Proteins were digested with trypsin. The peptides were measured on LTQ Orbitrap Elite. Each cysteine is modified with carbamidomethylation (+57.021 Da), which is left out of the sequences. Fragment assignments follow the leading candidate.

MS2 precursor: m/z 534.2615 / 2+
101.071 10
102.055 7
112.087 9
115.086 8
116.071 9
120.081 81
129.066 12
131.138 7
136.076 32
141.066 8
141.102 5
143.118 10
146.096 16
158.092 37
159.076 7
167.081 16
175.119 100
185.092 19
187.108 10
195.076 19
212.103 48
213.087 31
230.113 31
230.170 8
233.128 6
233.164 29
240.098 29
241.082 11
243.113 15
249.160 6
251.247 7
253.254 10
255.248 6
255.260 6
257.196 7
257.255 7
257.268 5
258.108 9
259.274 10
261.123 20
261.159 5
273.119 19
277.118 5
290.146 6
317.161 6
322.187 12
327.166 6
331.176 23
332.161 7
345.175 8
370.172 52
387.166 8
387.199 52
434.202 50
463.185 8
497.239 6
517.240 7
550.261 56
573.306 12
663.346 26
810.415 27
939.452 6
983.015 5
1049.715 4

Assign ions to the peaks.
y1 at 175.12, y2 at 290.15, y3 at 387.20, y4 at 550.26, y5 at 663.35, y6 at 810.42, y7 at 939.45, b2 at 258.11, y1-NH3 at 158.09, y2-NH3 at 273.12, y3-NH3 at 370.17, b2-H2O at 240.10, b2-NH3 at 241.08, b3-H2O at 387.17, a1 at 101.07, a2 at 230.11, internal PD-CO at 185.09, internal PD at 213.09, internal YP-CO at 233.13, internal FI-CO at 233.16, internal YP at 261.12, internal FI at 261.16, internal EF at 277.12, imm E at 102.06, imm R-NH3 at 112.09, imm F at 120.08, imm Y at 136.08

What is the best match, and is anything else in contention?
1. QEFIYPDR: secure, 99%

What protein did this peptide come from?
Uncharacterized protein (MGAL_10B000373, A0A8B6EN21), residues 132 to 139.

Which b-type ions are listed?
b2.

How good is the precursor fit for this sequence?
The computed m/z is 534.2615; the error is therefore +0.1 ppm.